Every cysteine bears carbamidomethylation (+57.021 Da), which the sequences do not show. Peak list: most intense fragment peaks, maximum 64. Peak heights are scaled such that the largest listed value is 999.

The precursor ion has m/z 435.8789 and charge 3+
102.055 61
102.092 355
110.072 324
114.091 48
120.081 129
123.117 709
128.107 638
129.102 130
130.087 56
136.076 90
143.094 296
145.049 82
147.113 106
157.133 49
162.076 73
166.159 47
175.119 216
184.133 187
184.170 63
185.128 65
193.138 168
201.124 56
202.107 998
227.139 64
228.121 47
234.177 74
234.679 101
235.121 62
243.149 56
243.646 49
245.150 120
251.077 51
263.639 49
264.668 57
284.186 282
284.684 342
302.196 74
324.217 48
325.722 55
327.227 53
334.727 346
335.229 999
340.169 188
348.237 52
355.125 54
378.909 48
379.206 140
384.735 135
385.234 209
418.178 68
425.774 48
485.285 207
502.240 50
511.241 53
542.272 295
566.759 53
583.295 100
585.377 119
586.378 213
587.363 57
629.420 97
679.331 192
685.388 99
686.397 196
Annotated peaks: Imm-E = 102.055 | Imm-H = 110.072 | Imm-F = 120.081 | a1 = 128.107 | Imm-Y = 136.076 | y1 = 175.119 | y5^2+ = 340.169 | y3 = 379.206 | y8-H2O^2+ = 502.240 | y8^2+ = 511.241 | y4 = 542.272 | y9-H2O^2+ = 566.759 | y5 = 679.331
Candidate: (+42.01)-LEENVHYFGR [0.70]
Precursor neutral mass: 1304.615 Da

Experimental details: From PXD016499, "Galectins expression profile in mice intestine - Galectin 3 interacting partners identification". In terms of species, the sample is from Mus musculus. Protease: trypsin. Note that fragmentation was by HCD.